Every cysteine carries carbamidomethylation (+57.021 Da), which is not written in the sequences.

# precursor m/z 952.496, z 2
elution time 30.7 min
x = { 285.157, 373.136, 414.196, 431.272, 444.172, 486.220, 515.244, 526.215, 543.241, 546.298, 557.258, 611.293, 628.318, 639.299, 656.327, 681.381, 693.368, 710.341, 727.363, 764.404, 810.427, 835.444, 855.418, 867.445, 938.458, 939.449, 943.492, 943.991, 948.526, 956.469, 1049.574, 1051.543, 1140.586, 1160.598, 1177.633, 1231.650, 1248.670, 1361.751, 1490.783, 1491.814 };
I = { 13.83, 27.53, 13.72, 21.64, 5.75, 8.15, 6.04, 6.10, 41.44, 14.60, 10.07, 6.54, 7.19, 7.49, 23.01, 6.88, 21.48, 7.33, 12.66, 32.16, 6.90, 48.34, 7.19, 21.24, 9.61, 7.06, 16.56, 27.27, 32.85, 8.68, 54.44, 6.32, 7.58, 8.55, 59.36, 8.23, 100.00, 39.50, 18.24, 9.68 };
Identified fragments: 431.27 is y3 +QKR, 546.30 is y4 +D, 693.37 is y5 +F, 764.40 is y6 +A, 835.44 is y7 +A, 948.53 is y8 +L, 1049.57 is y9 +T, 1177.63 is y10 +Q, 1248.67 is y11 +A, 1361.75 is y12 +I, 681.38 is y12++, 1490.78 is y13 +E, 810.43 is y14++ +E, 867.45 is y15++ +N, 285.16 is b3 +AVN, 414.20 is b4 +E, 543.24 is b5 +E, 656.33 is b6 +I, 727.36 is b7 +A, 855.42 is b8 +Q, 956.47 is b9 +T, 1140.59 is b11 +LA, 1160.60 is y10-NH3, 1231.65 is y11-NH3, 526.22 is b5-NH3, 639.30 is b6-NH3, 710.34 is b7-NH3, 938.46 is b9-H2O, 939.45 is b9-NH3, 1051.54 is b10-H2O, 515.24 is a5, 943.49 is p-H2O++, 943.99 is p-NH3++, 373.14 is int(NEE), 486.22 is int(NEEI)
First choice: AVNEEIAQTLAAFDQKR - 99%
Modified residues: none
Chemical formula: C82H134N24O28
Monoisotopic mass: 1902.9799 Da
Matched intensity: 95%
Bonds covered: 13 of 16
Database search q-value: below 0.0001
Source protein: adenosine deaminase (add, Q1DC52)
Position in protein: 332-348
Species: Myxococcus xanthus
Neutral mass: 1902.977 Da
Residues the ladder does not order: A1-V2, Q15-R17

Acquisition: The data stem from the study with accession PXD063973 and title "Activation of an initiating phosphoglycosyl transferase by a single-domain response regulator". Sample species: Myxococcus xanthus DK 1622. Sample conditions: strain: DK1622 background; material: cells. The protease used was trypsin. Fragment spectra were generated by HCD and measured on Orbitrap Exploris 480.